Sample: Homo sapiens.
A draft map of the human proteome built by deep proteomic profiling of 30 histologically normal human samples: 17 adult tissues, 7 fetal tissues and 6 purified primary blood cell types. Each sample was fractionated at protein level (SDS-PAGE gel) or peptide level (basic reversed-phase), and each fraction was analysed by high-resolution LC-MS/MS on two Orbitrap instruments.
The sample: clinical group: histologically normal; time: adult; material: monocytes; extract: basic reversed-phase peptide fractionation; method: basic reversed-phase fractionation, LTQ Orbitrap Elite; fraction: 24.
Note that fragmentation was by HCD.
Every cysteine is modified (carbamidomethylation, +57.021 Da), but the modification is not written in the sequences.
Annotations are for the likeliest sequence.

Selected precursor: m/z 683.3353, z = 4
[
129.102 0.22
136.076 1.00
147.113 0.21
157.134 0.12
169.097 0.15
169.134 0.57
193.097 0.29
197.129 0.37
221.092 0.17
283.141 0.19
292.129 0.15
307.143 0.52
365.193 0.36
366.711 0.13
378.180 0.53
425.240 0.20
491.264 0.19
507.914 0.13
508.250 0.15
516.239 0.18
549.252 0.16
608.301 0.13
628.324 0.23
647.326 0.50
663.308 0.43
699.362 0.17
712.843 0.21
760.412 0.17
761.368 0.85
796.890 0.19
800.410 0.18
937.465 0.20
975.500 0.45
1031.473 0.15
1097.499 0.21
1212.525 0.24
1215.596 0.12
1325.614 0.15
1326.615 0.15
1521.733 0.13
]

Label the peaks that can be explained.
129.10 is y1-18, 136.08 is imm Y, 147.11 is y1, 169.10 is int AP, 169.13 is int PV-28, 193.10 is int GY-28, 197.13 is int PV, 221.09 is int GY, 283.14 is int PGQ, 292.13 is int AGY, 307.14 is y2, 365.19 is b3, 378.18 is y3, 425.24 is int PVLD, 491.26 is y4, 507.91 is y13(3+), 508.25 is y13(3+)+i, 549.25 is y9(2+), 628.32 is y5, 647.33 is b6, 663.31 is y11(2+), 699.36 is y6, 712.84 is y12(2+), 760.41 is b7, 761.37 is y13(2+), 796.89 is y14(2+), 800.41 is y7, 937.47 is y8, 975.50 is b10, 1097.50 is y9, 1212.53 is y10, 1325.61 is y11, 1326.62 is y11+i, 1521.73 is y13

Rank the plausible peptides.
LNHPGQISAGYAPVLDCHTAHIACK
Match probability: 99%

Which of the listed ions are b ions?
b3, b6, b7 and b10.

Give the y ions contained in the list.
y1, y2, y3, y4, y5, y6, y7, y8, y9, y10, y11, y12, y13 and y14.